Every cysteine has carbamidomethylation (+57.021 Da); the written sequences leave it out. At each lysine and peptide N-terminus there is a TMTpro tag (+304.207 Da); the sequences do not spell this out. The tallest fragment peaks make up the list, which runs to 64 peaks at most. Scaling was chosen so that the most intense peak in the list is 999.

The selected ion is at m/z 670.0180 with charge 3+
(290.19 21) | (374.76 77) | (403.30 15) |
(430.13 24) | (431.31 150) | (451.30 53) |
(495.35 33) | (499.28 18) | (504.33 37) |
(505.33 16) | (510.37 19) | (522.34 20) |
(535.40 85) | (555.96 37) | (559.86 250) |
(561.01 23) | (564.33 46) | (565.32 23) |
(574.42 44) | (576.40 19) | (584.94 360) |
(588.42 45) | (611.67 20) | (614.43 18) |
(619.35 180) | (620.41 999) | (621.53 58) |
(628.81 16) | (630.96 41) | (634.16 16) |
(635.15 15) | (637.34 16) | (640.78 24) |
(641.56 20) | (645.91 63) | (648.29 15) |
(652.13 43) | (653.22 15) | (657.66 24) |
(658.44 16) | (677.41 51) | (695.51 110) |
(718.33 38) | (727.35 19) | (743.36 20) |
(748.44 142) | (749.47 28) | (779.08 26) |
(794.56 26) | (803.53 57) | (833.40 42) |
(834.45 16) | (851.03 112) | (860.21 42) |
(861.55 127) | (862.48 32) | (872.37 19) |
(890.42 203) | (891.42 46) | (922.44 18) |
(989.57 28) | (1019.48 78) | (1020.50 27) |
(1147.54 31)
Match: CVIALQEGDVDTLDR (prob. 99%)
Bonds covered: 12 of 14
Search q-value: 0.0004
Source protein: Catenin alpha-2 (CTNNA2, P26232)
Organism: Homo sapiens
Assignments: 290.19 = y2, 431.31 = b5^2+, 504.33 = y4, 505.33 = y4 M+1, 559.86 = b7^2+, 564.33 = b2, 574.42 = y10^2+, 588.42 = b8^2+, 619.35 = y5, 630.96 = y11^2+, 645.91 = b9^2+, 677.41 = b3, 695.51 = b10^2+, 718.33 = y6, 748.44 = b4, 749.47 = b4 M+1, 794.56 = b12-H2O^2+, 803.53 = b12^2+, 833.40 = y7, 834.45 = y7 M+1, 851.03 = b13-H2O^2+, 861.55 = b5, 862.48 = b5 M+1, 890.42 = y8, 891.42 = y8 M+1, 989.57 = b6, 1019.48 = y9, 1020.50 = y9 M+1, 1147.54 = y10

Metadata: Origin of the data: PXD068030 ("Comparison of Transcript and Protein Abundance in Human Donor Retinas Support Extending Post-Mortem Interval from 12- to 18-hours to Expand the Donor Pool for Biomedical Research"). The analysed material came from Homo sapiens. The sample: material: retina (macular punch inferior to fovea); mixed in multiplex: post-mortem interval 12 h and 18 h, 7 donors; fraction: high pH fraction 20% acetonitrile. Protease used: trypsin. Mass spectrometer Orbitrap Eclipse, fragmentation CID. MS2 resolution: low (0.5 m/z tolerance).